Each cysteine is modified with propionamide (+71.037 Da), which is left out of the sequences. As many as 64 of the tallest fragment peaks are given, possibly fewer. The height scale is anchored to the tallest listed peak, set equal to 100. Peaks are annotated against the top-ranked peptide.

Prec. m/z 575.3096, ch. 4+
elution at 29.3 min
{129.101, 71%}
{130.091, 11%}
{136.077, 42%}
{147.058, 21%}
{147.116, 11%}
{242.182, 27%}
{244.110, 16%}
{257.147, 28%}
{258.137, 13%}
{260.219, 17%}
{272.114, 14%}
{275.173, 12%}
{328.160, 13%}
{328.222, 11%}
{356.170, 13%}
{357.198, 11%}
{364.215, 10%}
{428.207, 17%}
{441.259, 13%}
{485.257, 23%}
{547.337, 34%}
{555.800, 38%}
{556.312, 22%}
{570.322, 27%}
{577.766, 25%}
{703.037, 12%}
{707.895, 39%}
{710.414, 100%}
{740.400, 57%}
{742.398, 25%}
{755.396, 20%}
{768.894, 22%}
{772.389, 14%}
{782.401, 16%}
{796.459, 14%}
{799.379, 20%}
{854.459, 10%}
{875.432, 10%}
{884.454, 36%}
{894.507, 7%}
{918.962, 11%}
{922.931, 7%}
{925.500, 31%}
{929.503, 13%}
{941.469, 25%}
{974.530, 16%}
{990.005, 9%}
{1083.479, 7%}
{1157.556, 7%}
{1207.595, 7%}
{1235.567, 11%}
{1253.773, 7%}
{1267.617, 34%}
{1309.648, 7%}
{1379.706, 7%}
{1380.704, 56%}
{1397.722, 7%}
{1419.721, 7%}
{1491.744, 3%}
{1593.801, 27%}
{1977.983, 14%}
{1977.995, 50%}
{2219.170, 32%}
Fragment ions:
147.116,y1
547.337,y5
710.414,y6
884.454,y7
929.503,y16++
328.160,b4
755.396,b8
925.500,b10
707.895,b14++
129.101,y1-H2O
1397.722,b14-NH3
136.077,imm(Y)
Best match: GAQAIKDAGLKFDVCYTSVLK 0.90
PTMs: only the fixed ones
Theoretical neutral mass: 2297.2090 Da
Precursor error: +0.1 ppm
Bond coverage: 8 of 20
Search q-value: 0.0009
Protein match: Phosphoglycerate mutase (pgam2, A0A8P4GI10)
Location: 42-62
Observed mass: 2297.209 Da
Residues the ladder does not order: G1-A4, K6-A8, G9-L10, K11-V14, T17-L20

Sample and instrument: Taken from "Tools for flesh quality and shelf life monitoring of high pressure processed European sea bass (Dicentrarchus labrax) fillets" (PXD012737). The analysed material came from Dicentrarchus labrax. Experimental condition: run type: pooled QC. Protein cleavage by trypsin. The peptides were measured on TripleTOF 5600.